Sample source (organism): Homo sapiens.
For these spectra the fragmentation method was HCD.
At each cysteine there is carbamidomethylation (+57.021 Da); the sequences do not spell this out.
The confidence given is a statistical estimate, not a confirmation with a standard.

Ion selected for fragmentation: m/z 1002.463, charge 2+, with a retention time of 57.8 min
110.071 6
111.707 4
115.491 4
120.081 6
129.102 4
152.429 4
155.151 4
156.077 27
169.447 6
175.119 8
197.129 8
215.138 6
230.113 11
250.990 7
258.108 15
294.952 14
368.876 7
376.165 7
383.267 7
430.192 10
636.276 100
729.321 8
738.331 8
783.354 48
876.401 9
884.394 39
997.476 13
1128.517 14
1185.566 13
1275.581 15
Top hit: ITQEAGEFMITFPYGYH
Probability: 0.99
Theoretical neutral mass: 2002.9135 Da
Bond coverage: 9 of 16
Residues whose order the peaks leave open: I1-T2, Q3-E7, P13-Y14, G15-Y16
Peak annotations:
- y1, 156.08
- y3, 376.17
- y5, 636.28
- y6, 783.35
- y7, 884.39
- y8, 997.48
- y9, 1128.52
- y10, 1275.58
- b2, 215.14
- b8, 876.40
- b2-H2O, 197.13
- int TQ, 230.11
- int QE, 258.11
- int TQEA, 430.19
- imm(H), 110.07
- imm(F), 120.08